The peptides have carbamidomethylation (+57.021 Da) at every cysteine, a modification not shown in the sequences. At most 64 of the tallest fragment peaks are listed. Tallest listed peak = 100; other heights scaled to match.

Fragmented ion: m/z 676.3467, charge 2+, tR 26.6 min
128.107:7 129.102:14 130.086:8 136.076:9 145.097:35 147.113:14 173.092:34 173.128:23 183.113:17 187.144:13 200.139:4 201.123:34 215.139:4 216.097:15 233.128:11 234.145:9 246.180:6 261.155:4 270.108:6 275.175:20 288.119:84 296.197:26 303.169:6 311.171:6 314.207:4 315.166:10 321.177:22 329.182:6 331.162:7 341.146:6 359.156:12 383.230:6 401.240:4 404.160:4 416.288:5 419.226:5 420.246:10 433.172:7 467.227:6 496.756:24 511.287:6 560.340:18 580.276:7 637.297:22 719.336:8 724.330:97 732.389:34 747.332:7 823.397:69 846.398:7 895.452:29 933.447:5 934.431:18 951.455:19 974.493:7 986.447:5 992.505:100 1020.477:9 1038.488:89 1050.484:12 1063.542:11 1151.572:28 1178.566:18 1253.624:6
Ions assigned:
147.113	y1
234.145	y2
321.177	y3
420.246	y4
580.276	y5
637.297	y6
724.330	y7
823.397	y8
951.455	y9
1038.488	y10
1151.572	y11
201.123	b2
314.207	b3
401.240	b4
129.102	y1-H2O
130.086	y1-NH3
303.169	y3-H2O
933.447	y9-H2O
934.431	y9-NH3
467.227	y9-H2O++
1020.477	y10-H2O
183.113	b2-H2O
296.197	b3-H2O
383.230	b4-H2O
511.287	b5-H2O
173.128	a2
187.144	internal TI-CO
215.139	internal TI
216.097	internal SQ
311.171	internal ISQ-H2O
315.166	internal SQV
329.182	internal ISQ
404.160	internal VSGC
Peptide: VTISQVSGCVSSK
Est. probability: 99%
Other candidates: none found
Mods: only the fixed ones | Calculated mass: 1350.6813 Da | Precursor mass error: -1.8 ppm | Backbone bonds with an ion: 11 of 12 | Measured neutral mass: 1350.679 Da | Residues whose order the peaks leave open: V1-T2
Further peaks fit a co-eluting peptide: TADAPYGDGSGIVK (2+), giving b2 173.092, y2 246.180, b3 288.119, b4 359.156, y4 416.288, y6 560.340, y8 732.389, y9 895.452, y10 992.505, y11 1063.542, y12 1178.566

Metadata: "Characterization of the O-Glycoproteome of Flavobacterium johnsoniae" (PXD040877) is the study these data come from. Organism of origin: Flavobacterium johnsoniae UW101. Sample details: strain: UW101; extract: SDS-PAGE gel bands, trypsin digest. The peptides come from proteins digested with trypsin. The experiment used Orbitrap Fusion Lumos as its mass spectrometer.